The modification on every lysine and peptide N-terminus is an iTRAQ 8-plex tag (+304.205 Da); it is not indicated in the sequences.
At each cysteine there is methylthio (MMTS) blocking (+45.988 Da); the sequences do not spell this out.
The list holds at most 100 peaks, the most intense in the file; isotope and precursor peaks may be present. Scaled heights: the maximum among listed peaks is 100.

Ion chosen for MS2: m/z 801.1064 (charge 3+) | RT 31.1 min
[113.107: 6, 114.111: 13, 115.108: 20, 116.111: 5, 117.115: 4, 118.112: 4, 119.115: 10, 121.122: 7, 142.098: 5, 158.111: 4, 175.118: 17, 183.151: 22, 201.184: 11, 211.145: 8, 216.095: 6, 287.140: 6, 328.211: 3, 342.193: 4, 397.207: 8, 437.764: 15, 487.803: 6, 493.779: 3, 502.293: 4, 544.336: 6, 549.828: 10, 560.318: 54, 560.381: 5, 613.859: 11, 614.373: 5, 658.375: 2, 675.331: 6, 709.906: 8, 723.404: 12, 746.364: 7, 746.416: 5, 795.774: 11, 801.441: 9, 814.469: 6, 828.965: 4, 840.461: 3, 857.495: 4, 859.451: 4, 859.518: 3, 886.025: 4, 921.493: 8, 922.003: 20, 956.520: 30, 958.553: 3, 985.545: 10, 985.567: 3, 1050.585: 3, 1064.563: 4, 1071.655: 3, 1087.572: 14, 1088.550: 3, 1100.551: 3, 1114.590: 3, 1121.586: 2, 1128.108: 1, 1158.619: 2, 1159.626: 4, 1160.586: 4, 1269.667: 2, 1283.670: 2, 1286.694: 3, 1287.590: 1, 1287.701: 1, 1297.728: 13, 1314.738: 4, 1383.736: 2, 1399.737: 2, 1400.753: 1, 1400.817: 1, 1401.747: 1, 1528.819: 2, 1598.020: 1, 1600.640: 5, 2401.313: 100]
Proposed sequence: RRQEQIQAMPLADSQAVR
Confidence: 0.99
Elemental formula: C93[13C]7H173N34[15N]O31S; Theoretical neutral mass: 2400.2963 Da; Intensity explained: 49%; Cleavages seen: 10 of 17; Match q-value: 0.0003; From protein: Plectin (PLEC, Q15149); Taxon: Homo sapiens; Observed mass: 2400.297 Da
Ion assignments: tag reporter (113.107), tag reporter (114.111), tag reporter (115.108), tag reporter (116.111), tag reporter (117.115), tag reporter (118.112), tag reporter (119.115), tag reporter (121.122), y1 (175.118), int(PL) (211.145), int(SQ) (216.095), int(PLAD) (397.207), b4++ (437.764), b6-NH3++ (549.828), y5 (560.318), b7-NH3++ (613.859), y6 (675.331), b9++ (723.404), y7 (746.364), b4-NH3 (857.495), y8 (859.451), b13++ (921.493), y9 (956.520), b5-NH3 (985.545), b16++ (1064.563), y10 (1087.572), b8-NH3 (1297.728), b8 (1314.738), y13 (1399.737)

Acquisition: Biological source: Homo sapiens. Conditions of this sample: strain: Calu-3; material: cells. Protein cleavage by trypsin. Instrument used: TripleTOF 5600.